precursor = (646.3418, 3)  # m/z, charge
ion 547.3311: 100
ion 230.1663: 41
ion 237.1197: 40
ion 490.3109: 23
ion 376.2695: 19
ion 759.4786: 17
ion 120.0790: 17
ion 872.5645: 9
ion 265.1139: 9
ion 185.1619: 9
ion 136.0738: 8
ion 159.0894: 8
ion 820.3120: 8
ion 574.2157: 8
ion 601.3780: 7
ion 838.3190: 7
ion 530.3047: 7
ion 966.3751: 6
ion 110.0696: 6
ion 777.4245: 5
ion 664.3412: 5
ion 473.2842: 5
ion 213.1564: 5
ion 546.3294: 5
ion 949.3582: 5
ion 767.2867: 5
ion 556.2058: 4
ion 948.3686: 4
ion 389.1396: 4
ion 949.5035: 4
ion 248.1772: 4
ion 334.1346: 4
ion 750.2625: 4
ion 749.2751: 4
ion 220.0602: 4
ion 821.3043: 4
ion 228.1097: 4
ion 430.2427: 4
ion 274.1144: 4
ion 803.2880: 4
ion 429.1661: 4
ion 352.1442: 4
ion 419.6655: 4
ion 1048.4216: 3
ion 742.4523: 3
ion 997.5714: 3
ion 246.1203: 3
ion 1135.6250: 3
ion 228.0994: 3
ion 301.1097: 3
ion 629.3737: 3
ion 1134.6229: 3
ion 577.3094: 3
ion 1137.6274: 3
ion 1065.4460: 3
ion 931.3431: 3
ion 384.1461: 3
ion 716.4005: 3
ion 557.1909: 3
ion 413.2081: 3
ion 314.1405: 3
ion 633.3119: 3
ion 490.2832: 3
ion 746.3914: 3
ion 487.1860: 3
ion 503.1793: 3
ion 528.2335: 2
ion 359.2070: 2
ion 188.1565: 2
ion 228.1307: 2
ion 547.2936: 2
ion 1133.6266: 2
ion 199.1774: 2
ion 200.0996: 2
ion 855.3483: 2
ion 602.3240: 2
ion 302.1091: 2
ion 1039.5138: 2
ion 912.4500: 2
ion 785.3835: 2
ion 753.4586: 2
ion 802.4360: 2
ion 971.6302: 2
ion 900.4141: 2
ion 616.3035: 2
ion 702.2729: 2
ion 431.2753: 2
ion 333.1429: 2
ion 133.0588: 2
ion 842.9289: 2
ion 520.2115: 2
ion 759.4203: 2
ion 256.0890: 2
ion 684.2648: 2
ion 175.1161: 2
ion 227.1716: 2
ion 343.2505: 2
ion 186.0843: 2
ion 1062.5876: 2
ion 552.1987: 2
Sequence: TYSWDNAQVLLVGNK(+229.16)
Confidence: medium
Next best: TYSWDNAQVILVGNK(+229.16) (very low)
Leucine and isoleucine cannot be told apart here.
Assigned peaks, assuming the first:
- y1, 376.2695
- y2, 490.3109
- y3, 547.3311
- y5, 759.4786
- y6, 872.5645
- y7, 971.6302
- b2, 265.1139
- b3, 352.1442
- b6, 767.2867
- b7, 838.3190
- b8, 966.3751
- b9, 1065.4460
- y2-NH3, 473.2842
- y3-NH3, 530.3047
- y4-NH3, 629.3737
- y5-NH3, 742.4523
- b3-H2O, 334.1346
- b4-H2O, 520.2115
- b6-H2O, 749.2751
- b6-NH3, 750.2625
- b7-H2O, 820.3120
- b7-NH3, 821.3043
- b8-H2O, 948.3686
- b8-NH3, 949.3582
- b9-NH3, 1048.4216
- a2, 237.1197
- internal VL-CO, 185.1619
- internal NA, 186.0843
- internal LL-CO, 199.1774
- internal AQ, 200.0996
- internal VL, 213.1564
- internal LL, 227.1716
- internal QV, 228.1307
- internal SW-CO, 246.1203
- internal SW, 274.1144
- internal DNA, 301.1097
- internal WD, 302.1091
- internal NAQ, 314.1405
- internal SWD, 389.1396
- internal NAQV, 413.2081
- internal DNAQ, 429.1661
- internal WDNA, 487.1860
- internal SWDN, 503.1793
- internal YSWD, 552.1987
- imm Y, 136.0738
- imm W, 159.0894
- whole tag, 230.1663

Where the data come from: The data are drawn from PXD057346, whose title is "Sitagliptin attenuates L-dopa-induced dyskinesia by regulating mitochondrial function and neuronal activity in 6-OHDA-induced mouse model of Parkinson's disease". Sampled organism(s): Mus musculus. Conditions of this sample: run type: fraction series; material: striatum; mixed conditions: vehicle + L-dopa and sitagliptin + L-dopa; fraction: fraction 05. Protein cleavage by trypsin. Recorded with HCD fragmentation (instrument: Orbitrap Exploris 240).